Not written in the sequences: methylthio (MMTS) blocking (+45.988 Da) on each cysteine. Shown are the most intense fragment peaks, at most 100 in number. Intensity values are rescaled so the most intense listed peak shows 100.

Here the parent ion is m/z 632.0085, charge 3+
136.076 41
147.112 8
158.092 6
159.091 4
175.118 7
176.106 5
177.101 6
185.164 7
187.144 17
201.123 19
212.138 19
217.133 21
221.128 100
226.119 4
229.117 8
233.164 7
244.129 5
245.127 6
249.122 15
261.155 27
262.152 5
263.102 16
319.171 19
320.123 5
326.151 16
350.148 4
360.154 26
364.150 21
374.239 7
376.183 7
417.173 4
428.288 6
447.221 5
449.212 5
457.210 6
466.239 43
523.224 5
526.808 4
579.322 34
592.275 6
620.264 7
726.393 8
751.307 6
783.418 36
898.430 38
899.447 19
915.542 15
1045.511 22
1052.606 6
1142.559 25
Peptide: TFDLFAFHSLIEVLNK
Conf.: probable, 90%
Elemental formula: C91H136N20O24; Calculated monoisotopic mass: 1893.0036 Da; Precursor mass error: +0.0 ppm; Cleavages seen: 7 of 15; Protein's organism: Saccharomyces cerevisiae; Observed mass: 1893.004 Da; Residues the ladder does not order: T1-F2, L4-F7, S9-V13
Ion assignments: 147.112 is y1 | 221.128 is a2 | 244.129 is y2-NH3 | 249.122 is b2 | 261.155 is y2 | 364.150 is b3 | 374.239 is y3 | 376.183 is internal-FDL | 447.221 is internal-DLFA | 526.808 is y9^2 | 915.542 is y8 | 1052.606 is y9
Probably co-isolated: FDYPPMPFDGFLFGSR (3+, m/z 631.63): 175.118 is y1 | 262.152 is y2 | 263.102 is b2 | 319.171 is y3 | 466.239 is y4 | 579.322 is y5 | 726.393 is y6 | 751.307 is b6 | 1045.511 is y9 | 1142.559 is y10

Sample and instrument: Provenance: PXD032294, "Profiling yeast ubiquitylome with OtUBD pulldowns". The sample derives from Saccharomyces cerevisiae. The sample: material: whole cell lysate, affinity pulldown eluate; medium: YPD; time: mid-exponential phase. The proteins had been digested by trypsin. Recorded on Q Exactive.